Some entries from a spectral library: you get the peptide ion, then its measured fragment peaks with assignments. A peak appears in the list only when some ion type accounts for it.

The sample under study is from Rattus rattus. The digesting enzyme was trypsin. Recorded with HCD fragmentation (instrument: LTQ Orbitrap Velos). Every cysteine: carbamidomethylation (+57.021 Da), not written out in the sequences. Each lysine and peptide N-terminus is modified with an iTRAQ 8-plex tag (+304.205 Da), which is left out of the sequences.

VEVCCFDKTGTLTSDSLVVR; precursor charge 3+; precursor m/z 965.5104
133.0435 ... 21 "imm C(cam)",
158.0924 ... 12 "y1-17",
175.1193 ... 54 "y1",
201.1238 ... 17 "internal SL",
229.1179 ... 8 "internal EV",
257.1614 ... 19 "y2-17",
274.1879 ... 11 "y2",
300.1939 ... 9 "internal SLV",
305.2102 ... 23 "whole tag",
376.2849 ... 19 "a1",
404.2790 ... 78 "b1",
505.3266 ... 15 "a2",
533.3207 ... 77 "b2",
573.3731 ... 100 "y5",
604.3922 ... 8 "a3",
632.3905 ... 27 "b3",
688.4025 ... 11 "y6",
775.4333 ... 14 "y7",
792.4224 ... 8 "b4",
876.4811 ... 20 "y8",
989.5577 ... 13 "y9",
1147.6348 ... 21 "y11",
1248.6774 ... 11 "y12"
Confidence in the match: high

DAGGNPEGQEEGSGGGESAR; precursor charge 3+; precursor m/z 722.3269
175.1190 ... 9 "y1",
284.1237 ... 7 "internal PEG",
315.1768 ... 9 "y3-18",
333.1861 ... 7 "y3",
412.1825 ... 8 "internal PEGQ",
420.2366 ... 25 "b1",
491.2721 ... 10 "b2",
548.2980 ... 8 "b3",
576.2719 ... 10 "y6",
605.3178 ... 14 "b4",
633.2952 ... 20 "y7",
691.3632 ... 10 "a5",
719.3591 ... 100 "b5",
777.3482 ... 41 "y9",
888.3849 ... 7 "y10-18",
906.3905 ... 24 "y10",
945.4534 ... 15 "b7",
1002.4788 ... 7 "b8",
1035.4342 ... 12 "y11",
1220.5140 ... 6 "y13"
Confidence in the match: high